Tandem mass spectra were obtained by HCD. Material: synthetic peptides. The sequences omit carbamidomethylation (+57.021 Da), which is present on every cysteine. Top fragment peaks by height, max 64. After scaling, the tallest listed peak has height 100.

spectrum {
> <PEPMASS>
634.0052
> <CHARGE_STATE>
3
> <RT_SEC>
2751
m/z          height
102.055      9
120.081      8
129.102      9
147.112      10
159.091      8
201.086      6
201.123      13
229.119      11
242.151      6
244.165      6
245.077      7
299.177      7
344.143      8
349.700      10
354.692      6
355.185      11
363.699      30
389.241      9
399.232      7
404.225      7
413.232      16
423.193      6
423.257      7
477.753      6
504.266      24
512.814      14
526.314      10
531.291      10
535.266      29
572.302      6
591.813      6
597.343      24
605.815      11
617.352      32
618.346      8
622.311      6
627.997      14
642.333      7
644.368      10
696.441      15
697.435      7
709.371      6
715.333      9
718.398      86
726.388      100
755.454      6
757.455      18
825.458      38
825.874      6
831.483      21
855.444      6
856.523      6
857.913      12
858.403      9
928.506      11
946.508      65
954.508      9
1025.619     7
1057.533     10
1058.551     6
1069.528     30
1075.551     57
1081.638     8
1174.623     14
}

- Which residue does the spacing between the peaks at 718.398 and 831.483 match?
  With a residue mass of 113.084, leucine or isoleucine (L/I) matches the gap of 113.085.

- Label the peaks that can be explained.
  102.055	immonium E
129.102	y1-H2O
147.112	y1
201.086	internal AE
201.123	internal EV-CO
229.119	internal EV
242.151	internal LQ
245.077	internal ED
299.177	b5^2+
344.143	internal VED
354.692	b6-H2O^2+
355.185	b6-NH3^2+
363.699	b6^2+
389.241	y3
404.225	b7-H2O^2+
413.232	b7^2+
477.753	b8^2+
504.266	y4
526.314	b4
535.266	b9^2+
591.813	b10^2+
597.343	b5
617.352	y5
627.997	p-H2O^3+
642.333	b11^2+
718.398	y6
726.388	b6
825.458	b7
831.483	y7
928.506	y8-H2O
946.508	y8
954.508	b8
1057.533	y9-H2O
1069.528	b9
1075.551	y9
1174.623	y10

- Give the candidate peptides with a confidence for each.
  QRLQAEVEDLTIDLEK (almost certain, 99%)

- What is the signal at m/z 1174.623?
  It is y10 at m/z 1174.623: the last 10 residues (VEDLTIDLEK), charge 1+.

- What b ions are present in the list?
  b4, b5, b6, b7, b8, b9, b10 and b11.

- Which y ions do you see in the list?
  y1, y3, y4, y5, y6, y7, y8, y9 and y10.

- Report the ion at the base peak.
  mz=726.388; ion=b6; description=the first 6 residues (QRLQAE), charge 1+